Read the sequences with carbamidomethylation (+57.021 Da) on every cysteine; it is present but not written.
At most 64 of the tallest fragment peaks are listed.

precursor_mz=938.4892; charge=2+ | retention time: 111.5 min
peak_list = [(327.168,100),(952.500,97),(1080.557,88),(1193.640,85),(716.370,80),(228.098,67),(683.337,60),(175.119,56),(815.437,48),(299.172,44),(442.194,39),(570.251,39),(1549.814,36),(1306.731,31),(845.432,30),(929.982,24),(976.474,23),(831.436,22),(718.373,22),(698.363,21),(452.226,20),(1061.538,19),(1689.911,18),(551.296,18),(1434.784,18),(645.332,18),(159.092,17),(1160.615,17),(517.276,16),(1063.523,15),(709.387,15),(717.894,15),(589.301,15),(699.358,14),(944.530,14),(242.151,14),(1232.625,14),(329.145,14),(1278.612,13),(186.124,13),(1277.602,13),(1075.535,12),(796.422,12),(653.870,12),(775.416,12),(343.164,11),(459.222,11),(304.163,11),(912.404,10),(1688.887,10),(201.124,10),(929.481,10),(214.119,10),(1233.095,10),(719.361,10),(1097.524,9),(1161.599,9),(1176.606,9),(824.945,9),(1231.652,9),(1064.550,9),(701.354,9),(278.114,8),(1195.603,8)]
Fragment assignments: 175.119 is y1; 304.163 is y2; 517.276 is y4; 645.332 is y5; 716.370 is y6; 815.437 is y7; 952.500 is y8; 1080.557 is y9; 1193.640 is y10; 1306.731 is y11; 653.870 is y11++; 1434.784 is y12; 717.894 is y12++; 1549.814 is y13; 775.416 is y13++; 824.945 is y14++; 228.098 is b2; 327.168 is b3; 442.194 is b4; 570.251 is b5; 683.337 is b6; 796.422 is b7; 1061.538 is b9; 1160.615 is b10; 1231.652 is b11; 698.363 is y6-H2O; 1063.523 is y9-NH3; 1176.606 is y10-NH3; 709.387 is y12-NH3++; 299.172 is a3; 929.481 is parent-H2O++; 929.982 is parent-NH3++; 186.124 is internal NV-CO; 214.119 is internal NV; 242.151 is internal QL; 329.145 is internal NVD; 343.164 is internal VDQ
Suggested sequence: (+42.01)-ANVDQLLQHVAQNVER
ID confidence: firm, 99%
PTMs: acetylation on the N-terminus; Calculated mass: 1874.9599 Da; Error: +2.1 ppm; Explained intensity: 76%; Backbone bonds with an ion: 13 of 15; Neutral mass: 1874.964 Da; Residues whose order the peaks leave open: A1-N2, N13-V14

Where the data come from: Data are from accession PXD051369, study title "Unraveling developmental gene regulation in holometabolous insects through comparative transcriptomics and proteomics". Species: Bombyx mori. The sample: material: whole animal; time: egg, freshly laid (white); stage: egg. enzyme=trypsin. Note that the data were acquired on Orbitrap Exploris 480 with HCD fragmentation.